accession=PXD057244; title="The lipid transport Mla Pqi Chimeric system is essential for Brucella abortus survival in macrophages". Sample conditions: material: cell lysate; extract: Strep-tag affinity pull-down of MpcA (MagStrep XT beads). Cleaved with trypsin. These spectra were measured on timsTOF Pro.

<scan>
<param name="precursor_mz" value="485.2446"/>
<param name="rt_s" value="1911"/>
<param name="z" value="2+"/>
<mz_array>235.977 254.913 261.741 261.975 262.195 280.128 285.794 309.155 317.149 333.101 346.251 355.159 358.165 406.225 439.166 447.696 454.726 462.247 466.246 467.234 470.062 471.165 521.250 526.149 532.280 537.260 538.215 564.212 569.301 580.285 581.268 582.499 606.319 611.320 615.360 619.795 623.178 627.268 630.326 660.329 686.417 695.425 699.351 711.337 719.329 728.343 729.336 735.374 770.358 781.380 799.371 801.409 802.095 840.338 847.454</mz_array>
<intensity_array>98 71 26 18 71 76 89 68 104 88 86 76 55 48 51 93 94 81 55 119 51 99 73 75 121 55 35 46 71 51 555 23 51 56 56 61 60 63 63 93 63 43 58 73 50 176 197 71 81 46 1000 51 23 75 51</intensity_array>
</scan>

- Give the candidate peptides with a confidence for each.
  AVAFDFSGR
Match confidence: 99%

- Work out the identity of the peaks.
  799.371: y7+
581.268: y5+
728.343: y6+
466.246: y4+

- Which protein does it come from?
  Erythritol kinase (eryA, Q2YIQ1), residues 23 to 31.

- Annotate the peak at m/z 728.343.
  m/z 728.343 is y6+: the last 6 residues (FDFSGR), charge 1+.

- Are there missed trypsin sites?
  The peptide contains none.

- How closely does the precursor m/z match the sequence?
  Against the calculated m/z of 485.2431, the error is +3.2 ppm.